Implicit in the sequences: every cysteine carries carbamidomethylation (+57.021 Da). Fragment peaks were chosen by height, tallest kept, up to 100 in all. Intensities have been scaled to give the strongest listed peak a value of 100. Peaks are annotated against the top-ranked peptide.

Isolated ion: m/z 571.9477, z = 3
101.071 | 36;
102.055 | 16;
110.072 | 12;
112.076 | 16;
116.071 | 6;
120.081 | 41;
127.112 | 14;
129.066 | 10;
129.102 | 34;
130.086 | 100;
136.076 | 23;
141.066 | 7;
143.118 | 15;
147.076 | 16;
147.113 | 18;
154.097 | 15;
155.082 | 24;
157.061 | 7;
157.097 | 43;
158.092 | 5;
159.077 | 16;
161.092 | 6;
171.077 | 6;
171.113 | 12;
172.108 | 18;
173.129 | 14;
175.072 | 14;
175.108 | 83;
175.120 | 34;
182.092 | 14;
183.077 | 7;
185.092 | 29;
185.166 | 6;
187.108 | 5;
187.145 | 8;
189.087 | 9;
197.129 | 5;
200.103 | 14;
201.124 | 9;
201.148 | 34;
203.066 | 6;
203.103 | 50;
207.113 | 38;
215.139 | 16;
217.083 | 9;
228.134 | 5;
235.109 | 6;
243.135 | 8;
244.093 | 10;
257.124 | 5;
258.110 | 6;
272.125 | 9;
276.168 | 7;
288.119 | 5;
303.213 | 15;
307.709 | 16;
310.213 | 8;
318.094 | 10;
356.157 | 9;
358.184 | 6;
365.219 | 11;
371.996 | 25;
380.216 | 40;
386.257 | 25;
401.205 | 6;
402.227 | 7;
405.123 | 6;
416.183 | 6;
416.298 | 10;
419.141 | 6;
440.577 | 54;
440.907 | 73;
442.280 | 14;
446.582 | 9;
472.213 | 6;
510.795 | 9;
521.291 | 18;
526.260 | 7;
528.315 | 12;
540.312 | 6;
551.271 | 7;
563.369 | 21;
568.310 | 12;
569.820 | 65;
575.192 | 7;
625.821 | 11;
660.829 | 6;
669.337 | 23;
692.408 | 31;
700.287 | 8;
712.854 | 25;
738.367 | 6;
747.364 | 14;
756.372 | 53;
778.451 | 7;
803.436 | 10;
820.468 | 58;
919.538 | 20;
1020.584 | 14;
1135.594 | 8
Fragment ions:
175.120	y1
303.213	y2
416.298	y3
563.369	y4
692.408	y5
820.468	y6
919.538	y7
1020.584	y8
510.795	y8++
568.310	y9++
625.821	y10++
669.337	y11++
712.854	y12++
756.372	y13++
203.103	b2
158.092	y1-NH3
803.436	y6-NH3
402.227	y6-NH3++
660.829	y11-NH3++
747.364	y13-H2O++
185.092	b2-H2O
272.125	b3-H2O
175.108	a2
318.094	internal-SDD
405.123	internal-SSDD
419.141	internal-SDDT
101.071	Q immonium
102.055	E immonium
120.081	F immonium
Putative peptide: TTSSSDDTVQEFLKR
Estimated probability: 0.99
Could also be: n/a
Theoretical neutral mass: 1712.8217 Da
Cleavages seen: 13 of 14
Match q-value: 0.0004
Protein match: Uncharacterized protein (AXG93_1130s1460, A0A176VHK2)
Residues: 102-116
Measured neutral mass: 1712.821 Da

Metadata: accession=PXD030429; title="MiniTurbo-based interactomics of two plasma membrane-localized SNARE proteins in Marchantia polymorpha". Sampled organism(s): Marchantia polymorpha. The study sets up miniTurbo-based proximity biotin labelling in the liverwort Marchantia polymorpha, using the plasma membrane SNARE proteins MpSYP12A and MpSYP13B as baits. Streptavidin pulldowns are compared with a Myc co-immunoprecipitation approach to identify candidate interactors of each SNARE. Protease used: trypsin. Precursors were fragmented using HCD; instrument: Q Exactive.